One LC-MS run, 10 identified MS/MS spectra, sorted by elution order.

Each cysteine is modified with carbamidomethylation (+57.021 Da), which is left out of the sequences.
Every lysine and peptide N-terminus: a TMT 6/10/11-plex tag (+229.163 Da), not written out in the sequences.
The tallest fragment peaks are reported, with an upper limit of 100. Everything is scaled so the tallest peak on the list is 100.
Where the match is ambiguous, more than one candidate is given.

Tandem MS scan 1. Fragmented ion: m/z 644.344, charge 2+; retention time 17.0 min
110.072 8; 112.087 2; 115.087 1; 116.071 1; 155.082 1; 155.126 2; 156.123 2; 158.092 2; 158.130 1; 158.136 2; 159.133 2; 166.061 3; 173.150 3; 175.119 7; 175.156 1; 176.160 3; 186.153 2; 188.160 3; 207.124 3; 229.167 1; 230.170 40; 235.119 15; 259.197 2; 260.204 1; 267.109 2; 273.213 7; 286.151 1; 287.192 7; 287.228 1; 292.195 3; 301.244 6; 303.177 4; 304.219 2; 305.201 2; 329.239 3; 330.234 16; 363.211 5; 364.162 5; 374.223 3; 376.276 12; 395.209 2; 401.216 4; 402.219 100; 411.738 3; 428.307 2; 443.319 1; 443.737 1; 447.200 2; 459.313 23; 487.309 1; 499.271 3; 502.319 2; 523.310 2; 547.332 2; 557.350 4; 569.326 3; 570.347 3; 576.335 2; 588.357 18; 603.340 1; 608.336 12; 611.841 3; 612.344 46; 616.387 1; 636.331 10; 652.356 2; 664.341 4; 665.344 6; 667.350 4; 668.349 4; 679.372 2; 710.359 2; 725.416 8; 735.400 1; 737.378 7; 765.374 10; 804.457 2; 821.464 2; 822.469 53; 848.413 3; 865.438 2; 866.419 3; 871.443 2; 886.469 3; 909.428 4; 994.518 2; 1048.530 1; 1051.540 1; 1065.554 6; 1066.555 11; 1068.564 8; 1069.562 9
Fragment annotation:
- y1 +K, 376.276
- y2 +M[Oxidation], 523.310
- y3 +E, 652.356
- y4^2 +H, 395.209
- y5 +P, 886.469
- y5^2, 443.737
- b1 +G, 287.192
- b2 +D, 402.219
- b3 +P, 499.271
- b4 +H, 636.331
- b5 +E, 765.374
- y2-64, 459.313
- y3-64, 588.357
- y4-64, 725.416
- y4-64^2, 363.211
- y5-64, 822.469
- y5-64^2, 411.738
- b6-64, 848.413
- a1, 259.197
- a2, 374.223
- a4, 608.336
- a5, 737.378
- p-64^2, 612.344
- internal PHE, 364.162
- imm(H), 110.072
- intact tag, 230.170
Top candidate: GDPHEM[Oxidation]K
Confidence: 0.99
Mods: oxidation on M6
Precursor neutral mass: 1286.673 Da
Stretches of unproven order: none

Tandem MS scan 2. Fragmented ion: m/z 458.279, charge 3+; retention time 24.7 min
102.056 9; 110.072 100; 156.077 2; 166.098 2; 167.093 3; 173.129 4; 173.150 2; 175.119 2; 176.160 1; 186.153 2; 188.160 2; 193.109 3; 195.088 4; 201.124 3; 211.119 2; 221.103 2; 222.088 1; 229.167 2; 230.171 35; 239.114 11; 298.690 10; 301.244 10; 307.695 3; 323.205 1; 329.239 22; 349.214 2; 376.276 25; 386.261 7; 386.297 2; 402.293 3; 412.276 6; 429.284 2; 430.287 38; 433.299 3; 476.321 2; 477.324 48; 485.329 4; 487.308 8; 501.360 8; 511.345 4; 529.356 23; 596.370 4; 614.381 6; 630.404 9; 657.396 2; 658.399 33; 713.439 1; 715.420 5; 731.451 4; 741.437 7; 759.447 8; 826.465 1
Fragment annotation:
- y1 +K, 376.276
- y2 +T, 477.324
- y3 +H, 614.381
- y3^2, 307.695
- b1 +V, 329.239
- b2 +T, 430.287
- b3 +V, 529.356
- b4 +E, 658.399
- b5 +T, 759.447
- y3-18, 596.370
- y3-18^2, 298.690
- y4-18^2, 349.214
- y5-18, 826.465
- b2-18, 412.276
- b3-18, 511.345
- b5-18, 741.437
- a1, 301.244
- a2, 402.293
- a3, 501.360
- a4, 630.404
- a5, 731.451
- internal TV-28, 173.129
- internal TV, 201.124
- internal TH-28, 211.119
- internal TH-18, 221.103
- internal TH, 239.114
- imm(E), 102.056
- imm(H), 110.072
- intact tag, 230.171
Top candidate: VTVETHTK
Confidence: 0.99
Mods: only the fixed ones
Precursor neutral mass: 1371.815 Da
Stretches of unproven order: none

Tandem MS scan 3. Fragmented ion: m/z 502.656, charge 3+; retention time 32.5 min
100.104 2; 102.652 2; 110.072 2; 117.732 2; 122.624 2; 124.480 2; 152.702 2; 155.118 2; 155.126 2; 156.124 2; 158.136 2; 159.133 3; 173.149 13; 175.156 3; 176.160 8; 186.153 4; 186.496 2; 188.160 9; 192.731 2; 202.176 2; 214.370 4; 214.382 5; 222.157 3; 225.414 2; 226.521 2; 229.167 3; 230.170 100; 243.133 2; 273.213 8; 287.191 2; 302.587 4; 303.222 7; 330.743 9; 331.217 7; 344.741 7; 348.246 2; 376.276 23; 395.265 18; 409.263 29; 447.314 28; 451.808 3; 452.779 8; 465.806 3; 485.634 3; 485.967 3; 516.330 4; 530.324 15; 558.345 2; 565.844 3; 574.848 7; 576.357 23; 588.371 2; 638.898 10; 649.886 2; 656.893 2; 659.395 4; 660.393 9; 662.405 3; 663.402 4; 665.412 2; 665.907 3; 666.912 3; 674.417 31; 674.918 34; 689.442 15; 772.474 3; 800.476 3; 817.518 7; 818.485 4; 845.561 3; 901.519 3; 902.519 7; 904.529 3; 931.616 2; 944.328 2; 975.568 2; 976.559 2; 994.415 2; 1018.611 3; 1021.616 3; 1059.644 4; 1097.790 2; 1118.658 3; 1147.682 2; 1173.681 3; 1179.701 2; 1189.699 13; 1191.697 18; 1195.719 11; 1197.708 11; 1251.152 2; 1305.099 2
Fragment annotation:
- y1 +K, 376.276
- y2 +A, 447.314
- y3 +E, 576.357
- y4 +I, 689.442
- y5 +E, 818.485
- y6^2 +K, 588.371
- b1 +T, 331.217
- b2^2 +K, 344.741
- b3 +E, 817.518
- b3^2, 409.263
- b4^2 +I, 465.806
- b5 +E, 1059.644
- b5^2, 530.324
- b6^2 +A, 565.844
- y3-18, 558.345
- y5-18, 800.476
- a1, 303.222
- intact tag, 230.170
Top candidate: TKEIEAK
Confidence: 0.99
Mods: only the fixed ones
Precursor neutral mass: 1504.946 Da
Stretches of unproven order: none

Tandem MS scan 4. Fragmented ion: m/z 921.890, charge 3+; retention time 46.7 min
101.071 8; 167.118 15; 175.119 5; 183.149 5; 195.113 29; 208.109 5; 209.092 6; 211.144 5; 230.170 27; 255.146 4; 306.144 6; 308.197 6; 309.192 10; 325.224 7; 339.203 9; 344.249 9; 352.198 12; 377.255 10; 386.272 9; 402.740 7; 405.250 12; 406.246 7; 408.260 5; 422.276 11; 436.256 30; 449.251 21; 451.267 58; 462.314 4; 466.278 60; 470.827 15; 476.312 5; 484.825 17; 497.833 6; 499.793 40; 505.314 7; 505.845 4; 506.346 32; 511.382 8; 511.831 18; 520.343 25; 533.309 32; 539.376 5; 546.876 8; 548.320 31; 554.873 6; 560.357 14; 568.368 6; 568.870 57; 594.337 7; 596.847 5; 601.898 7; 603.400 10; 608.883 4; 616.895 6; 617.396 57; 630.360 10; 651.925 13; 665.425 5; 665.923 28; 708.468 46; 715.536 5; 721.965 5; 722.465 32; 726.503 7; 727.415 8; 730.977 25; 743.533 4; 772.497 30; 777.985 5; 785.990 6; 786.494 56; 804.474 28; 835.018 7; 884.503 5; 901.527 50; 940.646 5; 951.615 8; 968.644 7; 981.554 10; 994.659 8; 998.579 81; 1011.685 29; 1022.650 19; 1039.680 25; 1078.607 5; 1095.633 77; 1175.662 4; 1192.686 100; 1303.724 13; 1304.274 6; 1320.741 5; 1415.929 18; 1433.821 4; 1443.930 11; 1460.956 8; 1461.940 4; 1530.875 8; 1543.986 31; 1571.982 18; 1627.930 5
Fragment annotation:
- y1 +R, 175.119
- y4 +PPP, 466.278
- y5 +Q, 594.337
- y7 +PL, 804.474
- y7^2, 402.740
- y8 +P, 901.527
- y8^2, 451.267
- y9 +P, 998.579
- y9^2, 499.793
- y10 +P, 1095.633
- y10^2, 548.320
- y11 +P, 1192.686
- y11^2, 596.847
- y12 +Q, 1320.741
- y13 +L, 1433.821
- y14 +P, 1530.875
- y15 +P, 1627.930
- b1 +R, 386.272
- b2 +K, 743.533
- b4 +PQ, 968.644
- b4^2, 484.825
- b5 +A, 1039.680
- b5^2, 520.343
- b6^2 +P, 568.870
- b7^2 +P, 617.396
- b8^2 +P, 665.923
- b9 +L, 1443.930
- b9^2, 722.465
- b10 +Q, 1571.982
- b10^2, 786.494
- b11^2 +P, 835.018
- y2-17, 255.146
- y3-17, 352.198
- y4-17, 449.251
- y8-17, 884.503
- y9-17, 981.554
- y10-17, 1078.607
- y11-17, 1175.662
- y12-17, 1303.724
- b2-17, 726.503
- b4-17, 951.615
- b4-17^2, 476.312
- b5-17, 1022.650
- b5-17^2, 511.831
- b6-17^2, 560.357
- b7-17^2, 608.883
- b10-17^2, 777.985
- a2, 715.536
- a4, 940.646
- a5, 1011.685
- a9, 1415.929
- a10, 1543.986
- internal PP-28, 167.118
- internal PL-28, 183.149
- internal PP, 195.113
- internal PL, 211.144
- internal PPL, 308.197
- internal PLQ, 339.203
- internal PPPL, 405.250
- internal PPLQ, 436.256
- internal PPPLQ, 533.309
- internal PPPLQP, 630.360
- imm(Q), 101.071
- intact tag, 230.170
Top candidate: RKPQAPPPLQPPPPPLQPPPR
Confidence: 0.99
Mods: only the fixed ones
Precursor neutral mass: 2762.648 Da
Stretches of unproven order: P3-Q4, P15-L16

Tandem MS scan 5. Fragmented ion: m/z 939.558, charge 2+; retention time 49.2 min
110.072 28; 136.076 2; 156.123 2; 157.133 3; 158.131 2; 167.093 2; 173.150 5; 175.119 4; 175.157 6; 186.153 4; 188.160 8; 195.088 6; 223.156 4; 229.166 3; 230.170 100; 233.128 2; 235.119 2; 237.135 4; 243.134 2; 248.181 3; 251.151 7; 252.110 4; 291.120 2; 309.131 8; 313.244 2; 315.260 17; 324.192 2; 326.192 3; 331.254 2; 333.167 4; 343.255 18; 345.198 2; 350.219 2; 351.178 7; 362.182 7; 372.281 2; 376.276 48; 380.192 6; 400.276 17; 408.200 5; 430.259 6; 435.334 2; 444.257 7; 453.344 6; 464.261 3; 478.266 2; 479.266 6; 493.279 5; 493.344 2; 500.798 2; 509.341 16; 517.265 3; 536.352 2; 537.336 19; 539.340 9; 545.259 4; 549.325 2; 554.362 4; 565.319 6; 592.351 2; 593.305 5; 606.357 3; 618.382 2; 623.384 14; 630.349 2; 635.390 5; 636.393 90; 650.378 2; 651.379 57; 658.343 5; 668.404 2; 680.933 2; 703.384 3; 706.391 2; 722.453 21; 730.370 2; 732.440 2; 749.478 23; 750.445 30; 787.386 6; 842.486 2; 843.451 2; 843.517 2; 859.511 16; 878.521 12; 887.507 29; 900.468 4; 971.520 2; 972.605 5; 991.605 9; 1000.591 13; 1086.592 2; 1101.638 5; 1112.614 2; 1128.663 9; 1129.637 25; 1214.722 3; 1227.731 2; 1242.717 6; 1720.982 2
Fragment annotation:
- y1 +K, 376.276
- y2 +Y, 539.340
- y3 +P, 636.393
- y4 +L, 749.478
- y5 +E, 878.521
- y6 +L, 991.605
- y7 +H, 1128.663
- y8 +V, 1227.731
- b1 +I, 343.255
- b2 +G, 400.276
- b3 +H, 537.336
- b4 +N, 651.379
- b5 +V, 750.445
- b6 +H, 887.507
- b6^2, 444.257
- b7 +L, 1000.591
- b7^2, 500.798
- b8 +E, 1129.637
- b8^2, 565.319
- b9 +L, 1242.717
- y3-18, 618.382
- b5-18, 732.440
- b8-17, 1112.614
- a1, 315.260
- a2, 372.281
- a3, 509.341
- a4, 623.384
- a5, 722.453
- a6, 859.511
- a8, 1101.638
- a9, 1214.722
- internal GH-28, 167.093
- internal GH, 195.088
- internal HL-28, 223.156
- internal VH, 237.135
- internal LE, 243.134
- internal HL, 251.151
- internal HN, 252.110
- internal GHN, 309.131
- internal VHL, 350.219
- internal HNV, 351.178
- internal HLE-18, 362.182
- internal HLE, 380.192
- internal GHNV, 408.200
- internal NVHL, 464.261
- internal HLEL, 493.279
- imm(H), 110.072
- imm(Y), 136.076
- intact tag, 230.170
Top candidate: IGHNVHLELPYK
Confidence: 0.99
Mods: only the fixed ones
Precursor neutral mass: 1877.101 Da
Stretches of unproven order: none

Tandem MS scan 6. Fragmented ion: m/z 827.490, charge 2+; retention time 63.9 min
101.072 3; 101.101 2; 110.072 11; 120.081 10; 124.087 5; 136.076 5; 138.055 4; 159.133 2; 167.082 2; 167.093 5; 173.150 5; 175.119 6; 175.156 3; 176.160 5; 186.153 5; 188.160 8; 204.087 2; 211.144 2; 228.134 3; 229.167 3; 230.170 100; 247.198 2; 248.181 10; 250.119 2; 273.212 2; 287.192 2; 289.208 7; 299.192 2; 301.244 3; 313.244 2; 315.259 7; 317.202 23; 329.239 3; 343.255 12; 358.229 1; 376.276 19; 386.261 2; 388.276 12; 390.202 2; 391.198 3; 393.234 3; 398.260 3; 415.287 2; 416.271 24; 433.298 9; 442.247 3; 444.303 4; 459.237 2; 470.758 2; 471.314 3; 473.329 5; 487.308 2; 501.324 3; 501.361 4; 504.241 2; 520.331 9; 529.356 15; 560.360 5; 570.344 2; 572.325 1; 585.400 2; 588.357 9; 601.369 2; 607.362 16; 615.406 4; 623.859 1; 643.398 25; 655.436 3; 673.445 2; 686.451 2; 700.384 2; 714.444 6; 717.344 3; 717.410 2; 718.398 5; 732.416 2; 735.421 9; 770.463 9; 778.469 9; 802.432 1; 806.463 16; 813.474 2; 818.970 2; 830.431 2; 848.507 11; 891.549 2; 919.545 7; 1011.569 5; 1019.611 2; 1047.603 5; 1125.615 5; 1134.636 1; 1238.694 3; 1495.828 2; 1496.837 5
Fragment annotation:
- y1 +K, 376.276
- y2 +G, 433.298
- y3 +S, 520.331
- y4 +S, 607.362
- y5 +Q, 735.421
- y6 +L, 848.507
- y7 +Y, 1011.569
- y8 +N, 1125.615
- y9 +L, 1238.694
- b1 +S, 317.202
- b2 +V, 416.271
- b3 +L, 529.356
- b4 +N, 643.398
- b5 +Y, 806.463
- b6 +L, 919.545
- b7 +Q, 1047.603
- b8 +S, 1134.636
- y2-18, 415.287
- y5-18, 717.410
- y5-17, 718.398
- b2-18, 398.260
- a1, 289.208
- a2, 388.276
- a3, 501.361
- a4, 615.406
- a5, 778.469
- a6, 891.549
- a7, 1019.611
- p-17^2, 818.970
- internal LN, 228.134
- internal LNY, 391.198
- imm(Q), 101.072
- imm(Y), 136.076
- intact tag, 230.170
Top candidate: SVLNYLQSSGK
Confidence: 0.90
Mods: only the fixed ones
Precursor neutral mass: 1652.965 Da
Stretches of unproven order: none

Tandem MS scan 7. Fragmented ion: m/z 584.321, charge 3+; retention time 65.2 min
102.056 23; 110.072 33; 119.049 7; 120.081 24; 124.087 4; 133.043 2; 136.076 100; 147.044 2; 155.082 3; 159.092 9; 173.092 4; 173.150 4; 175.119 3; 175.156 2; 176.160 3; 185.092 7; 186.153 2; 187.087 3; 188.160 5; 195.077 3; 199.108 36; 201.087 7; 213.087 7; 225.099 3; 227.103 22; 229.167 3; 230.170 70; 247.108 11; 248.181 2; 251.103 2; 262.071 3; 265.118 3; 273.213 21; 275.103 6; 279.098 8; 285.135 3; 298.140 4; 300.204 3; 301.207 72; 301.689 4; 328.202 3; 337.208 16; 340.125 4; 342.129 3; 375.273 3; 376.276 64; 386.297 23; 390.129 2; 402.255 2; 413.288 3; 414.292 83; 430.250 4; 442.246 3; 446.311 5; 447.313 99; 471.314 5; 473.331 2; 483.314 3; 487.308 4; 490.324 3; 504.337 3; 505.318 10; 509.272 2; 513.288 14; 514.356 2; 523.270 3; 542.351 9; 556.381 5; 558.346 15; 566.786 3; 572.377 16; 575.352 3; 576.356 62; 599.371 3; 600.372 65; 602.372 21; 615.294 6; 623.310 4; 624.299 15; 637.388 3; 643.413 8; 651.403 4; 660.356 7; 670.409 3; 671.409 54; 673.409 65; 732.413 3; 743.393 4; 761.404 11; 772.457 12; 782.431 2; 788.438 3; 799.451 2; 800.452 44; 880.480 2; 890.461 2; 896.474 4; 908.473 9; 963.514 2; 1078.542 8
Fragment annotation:
- y1 +K, 376.276
- y2 +A, 447.313
- y3 +E, 576.356
- y4 +P, 673.409
- y4^2, 337.208
- y5 +D, 788.438
- b1 +A, 301.207
- b2 +I, 414.292
- b3 +W, 600.372
- b4 +A, 671.409
- b5 +E, 800.452
- b6 +Y, 963.514
- b7 +D, 1078.542
- y3-18, 558.346
- y4-18^2, 328.202
- a1, 273.213
- a2, 386.297
- a3, 572.377
- a4, 643.413
- a5, 772.457
- internal AE-28, 173.092
- internal DP-28, 185.092
- internal PE-28, 199.108
- internal AE, 201.087
- internal DP, 213.087
- internal PE, 227.103
- internal YD-28, 251.103
- internal YD, 279.098
- internal PEA, 298.140
- internal DPE, 342.129
- imm(E), 102.056
- imm(Y), 136.076
- imm(W), 159.092
- intact tag, 230.170
Top candidate: AIWAEYDPEAK
Confidence: 0.99
Mods: only the fixed ones
Precursor neutral mass: 1749.941 Da
Stretches of unproven order: none

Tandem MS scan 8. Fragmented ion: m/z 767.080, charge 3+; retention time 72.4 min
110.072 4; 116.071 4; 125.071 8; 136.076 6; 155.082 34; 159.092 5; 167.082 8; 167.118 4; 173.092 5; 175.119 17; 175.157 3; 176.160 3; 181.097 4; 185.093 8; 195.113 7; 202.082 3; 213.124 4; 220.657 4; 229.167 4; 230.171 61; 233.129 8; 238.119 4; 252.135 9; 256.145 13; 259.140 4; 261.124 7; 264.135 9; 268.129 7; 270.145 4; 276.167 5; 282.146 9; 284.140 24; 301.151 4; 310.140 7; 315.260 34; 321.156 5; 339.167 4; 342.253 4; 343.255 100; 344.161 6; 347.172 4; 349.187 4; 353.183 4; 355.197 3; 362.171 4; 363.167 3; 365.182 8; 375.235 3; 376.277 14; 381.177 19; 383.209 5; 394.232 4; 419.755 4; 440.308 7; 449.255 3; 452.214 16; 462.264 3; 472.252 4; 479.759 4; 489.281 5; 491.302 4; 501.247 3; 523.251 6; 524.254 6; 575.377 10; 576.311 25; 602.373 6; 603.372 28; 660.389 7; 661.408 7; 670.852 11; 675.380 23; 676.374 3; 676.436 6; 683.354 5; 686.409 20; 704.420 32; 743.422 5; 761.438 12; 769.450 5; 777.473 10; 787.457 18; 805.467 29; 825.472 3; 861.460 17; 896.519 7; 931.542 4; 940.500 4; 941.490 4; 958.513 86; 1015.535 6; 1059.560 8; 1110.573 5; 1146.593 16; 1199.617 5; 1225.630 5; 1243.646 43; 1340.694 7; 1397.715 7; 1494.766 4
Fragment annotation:
- y1 +R, 175.119
- y2 +T, 276.167
- y3 +V, 375.235
- y4 +N, 489.281
- y5 +S, 576.311
- y6 +V, 675.380
- y7 +W, 861.460
- y8 +P, 958.513
- y8^2, 479.759
- y9 +T, 1059.560
- y10 +S, 1146.593
- y11 +P, 1243.646
- y12 +P, 1340.694
- y12^2, 670.852
- y13 +G, 1397.715
- y14 +P, 1494.766
- b1 +L, 343.255
- b2 +P, 440.308
- b3 +Y, 603.372
- b4 +T, 704.420
- b5 +T, 805.467
- y2-17, 259.140
- y4-17, 472.252
- y8-18, 940.500
- y8-17, 941.490
- y11-18, 1225.630
- b4-18, 686.409
- b5-18, 787.457
- a1, 315.260
- a3, 575.377
- a5, 777.473
- internal PG, 155.082
- internal PS-18, 167.082
- internal PP-28, 167.118
- internal PS, 185.093
- internal PP, 195.113
- internal SN, 202.082
- internal PY-28, 233.129
- internal PGP, 252.135
- internal PW-28, 256.145
- internal PY, 261.124
- internal PPS-18, 264.135
- internal PPS, 282.146
- internal PW, 284.140
- internal VSN, 301.151
- internal GPPS, 339.167
- internal PYT-18, 344.161
- internal PGPP, 349.187
- internal TPGP, 353.183
- internal PYT, 362.171
- internal PWV, 383.209
- internal PWVSNV, 683.354
- imm(Y), 136.076
- imm(W), 159.092
- intact tag, 230.171
Top candidate: LPYTTPGPPSTPWVSNVTR
Confidence: 0.90
Mods: only the fixed ones
Precursor neutral mass: 2298.218 Da
Stretches of unproven order: none

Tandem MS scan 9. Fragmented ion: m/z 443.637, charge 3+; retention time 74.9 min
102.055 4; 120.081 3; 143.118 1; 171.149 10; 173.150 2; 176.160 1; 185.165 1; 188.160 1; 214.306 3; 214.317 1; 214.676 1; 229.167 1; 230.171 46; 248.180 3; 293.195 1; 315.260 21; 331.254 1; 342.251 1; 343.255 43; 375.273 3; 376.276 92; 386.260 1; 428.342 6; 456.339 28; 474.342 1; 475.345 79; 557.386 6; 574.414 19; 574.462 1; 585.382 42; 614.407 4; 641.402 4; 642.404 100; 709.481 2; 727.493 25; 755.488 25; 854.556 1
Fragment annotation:
- y1 +K, 376.276
- y2 +V, 475.345
- y3 +V, 574.414
- b1 +L, 343.255
- b2 +I, 456.339
- b3 +E, 585.382
- b4 +G, 642.404
- b5 +L, 755.488
- b6 +V, 854.556
- y5-17, 727.493
- a1, 315.260
- a2, 428.342
- a3, 557.386
- a4, 614.407
- imm(E), 102.055
- intact tag, 230.171
Top candidate: LIEGLVVK
Confidence: 0.99
Mods: only the fixed ones
Precursor neutral mass: 1327.889 Da
Stretches of unproven order: none

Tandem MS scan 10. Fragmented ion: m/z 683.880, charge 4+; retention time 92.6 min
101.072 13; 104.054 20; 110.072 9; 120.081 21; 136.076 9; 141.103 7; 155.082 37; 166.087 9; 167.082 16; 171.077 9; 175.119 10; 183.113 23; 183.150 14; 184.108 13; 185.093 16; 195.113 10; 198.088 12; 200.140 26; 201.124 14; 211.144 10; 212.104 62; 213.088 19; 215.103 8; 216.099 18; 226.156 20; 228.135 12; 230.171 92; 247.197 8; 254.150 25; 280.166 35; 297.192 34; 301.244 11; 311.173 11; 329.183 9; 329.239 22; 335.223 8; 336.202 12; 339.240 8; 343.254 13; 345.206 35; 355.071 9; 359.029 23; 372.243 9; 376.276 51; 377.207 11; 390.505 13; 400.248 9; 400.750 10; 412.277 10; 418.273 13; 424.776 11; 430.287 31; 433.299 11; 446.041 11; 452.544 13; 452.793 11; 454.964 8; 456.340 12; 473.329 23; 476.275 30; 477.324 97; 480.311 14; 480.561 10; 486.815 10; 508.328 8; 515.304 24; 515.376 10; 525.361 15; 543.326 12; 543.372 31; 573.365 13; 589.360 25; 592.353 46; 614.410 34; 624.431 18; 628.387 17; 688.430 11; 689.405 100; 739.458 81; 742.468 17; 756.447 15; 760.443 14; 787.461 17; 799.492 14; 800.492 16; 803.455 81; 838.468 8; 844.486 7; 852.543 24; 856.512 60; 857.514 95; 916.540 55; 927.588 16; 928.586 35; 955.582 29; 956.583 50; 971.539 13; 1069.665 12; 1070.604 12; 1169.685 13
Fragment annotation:
- y1 +K, 376.276
- y2 +T, 477.324
- y3 +D, 592.353
- y4 +P, 689.405
- y4^2, 345.206
- y5 +A, 760.443
- b1 +M[Oxidation], 377.207
- b2 +V, 476.275
- b3 +L, 589.360
- b4 +V, 688.430
- b5 +D, 803.455
- b6 +L, 916.540
- b9 +PGV, 1169.685
- y4-18^2, 336.202
- b2-64, 412.277
- b3-64, 525.361
- b4-64, 624.431
- b5-64, 739.458
- b6-64, 852.543
- internal PGV, 254.150
- internal INT-18, 311.173
- internal INT, 329.183
- imm(M), 104.054
- intact tag, 230.171
Top candidate: M[Oxidation]VLVDLPGVINTVTSGMAPDTK
Confidence: 0.99
Mods: oxidation on M1
Precursor neutral mass: 2731.491 Da
Stretches of unproven order: P7-V9, I10-M17

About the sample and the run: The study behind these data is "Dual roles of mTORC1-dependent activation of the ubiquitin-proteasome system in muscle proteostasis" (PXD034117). The origin of the sample is Mus musculus. Sample conditions: material: skeletal muscle. Peptides were produced with trypsin as the protease. Acquired on Q Exactive HF.